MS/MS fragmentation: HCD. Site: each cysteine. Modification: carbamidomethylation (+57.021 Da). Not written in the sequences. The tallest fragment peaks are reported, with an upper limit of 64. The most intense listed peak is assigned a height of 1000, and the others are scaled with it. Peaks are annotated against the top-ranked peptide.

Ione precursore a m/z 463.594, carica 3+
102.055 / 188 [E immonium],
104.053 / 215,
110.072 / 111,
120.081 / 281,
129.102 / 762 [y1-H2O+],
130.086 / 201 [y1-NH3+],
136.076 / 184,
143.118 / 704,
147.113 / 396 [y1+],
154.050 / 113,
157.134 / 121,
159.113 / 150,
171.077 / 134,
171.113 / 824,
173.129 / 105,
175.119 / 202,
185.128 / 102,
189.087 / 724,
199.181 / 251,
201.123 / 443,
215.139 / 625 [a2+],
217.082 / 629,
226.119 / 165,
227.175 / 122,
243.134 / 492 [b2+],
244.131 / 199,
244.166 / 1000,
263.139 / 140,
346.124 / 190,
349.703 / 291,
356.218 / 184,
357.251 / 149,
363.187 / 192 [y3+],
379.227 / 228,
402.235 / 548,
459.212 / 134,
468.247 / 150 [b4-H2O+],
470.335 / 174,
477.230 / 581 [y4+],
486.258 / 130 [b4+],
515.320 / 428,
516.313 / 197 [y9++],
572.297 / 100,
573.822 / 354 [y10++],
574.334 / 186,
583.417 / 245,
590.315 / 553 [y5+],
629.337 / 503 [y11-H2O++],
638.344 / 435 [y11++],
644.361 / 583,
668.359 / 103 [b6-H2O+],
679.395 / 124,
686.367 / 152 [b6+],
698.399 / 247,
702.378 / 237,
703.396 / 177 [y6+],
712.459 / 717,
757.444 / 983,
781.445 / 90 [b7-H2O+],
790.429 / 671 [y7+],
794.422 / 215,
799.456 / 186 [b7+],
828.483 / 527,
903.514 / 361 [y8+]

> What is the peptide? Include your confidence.
LEDKISLLNSEK, probability 99%